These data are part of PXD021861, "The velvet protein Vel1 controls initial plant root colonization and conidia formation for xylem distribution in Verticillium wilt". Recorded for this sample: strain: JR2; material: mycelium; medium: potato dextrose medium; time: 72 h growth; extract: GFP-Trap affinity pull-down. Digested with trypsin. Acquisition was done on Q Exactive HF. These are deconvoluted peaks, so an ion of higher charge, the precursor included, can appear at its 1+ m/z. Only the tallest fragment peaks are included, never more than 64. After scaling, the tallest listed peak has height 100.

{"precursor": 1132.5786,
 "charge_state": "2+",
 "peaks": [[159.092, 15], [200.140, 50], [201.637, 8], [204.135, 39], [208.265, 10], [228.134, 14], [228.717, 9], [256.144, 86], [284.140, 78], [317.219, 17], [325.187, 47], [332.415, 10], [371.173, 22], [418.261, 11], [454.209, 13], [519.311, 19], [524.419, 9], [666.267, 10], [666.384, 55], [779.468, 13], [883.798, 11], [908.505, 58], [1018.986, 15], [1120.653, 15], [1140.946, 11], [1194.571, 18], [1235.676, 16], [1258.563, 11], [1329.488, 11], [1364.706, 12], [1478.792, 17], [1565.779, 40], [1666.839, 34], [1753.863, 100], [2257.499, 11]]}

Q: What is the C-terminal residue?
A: Lysine, symbol K.

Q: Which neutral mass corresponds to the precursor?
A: With 1.00728 as the proton mass, (m/z − 1.00728) × 2 = 2263.143 Da.

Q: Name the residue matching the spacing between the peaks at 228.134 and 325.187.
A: Gap: 97.053 | Match: proline (P) | Residue mass: 97.053

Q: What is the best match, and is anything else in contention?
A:
1. NLPWSTSNEDLVELFTTIGK (confident)

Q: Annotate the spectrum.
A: 159.092 (Imm-W), 200.140 (a2), 204.135 (y2), 228.134 (b2), 256.144 (internal PW-CO), 284.140 (internal PW), 317.219 (y3), 325.187 (b3), 418.261 (y4), 519.311 (y5), 666.384 (y6), 779.468 (y7), 908.505 (y8), 1120.653 (y10), 1235.676 (y11), 1364.706 (y12), 1478.792 (y13), 1565.779 (y14), 1666.839 (y15), 1753.863 (y16)

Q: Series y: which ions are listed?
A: y2, y3, y4, y5, y6, y7, y8, y10, y11, y12, y13, y14, y15 and y16.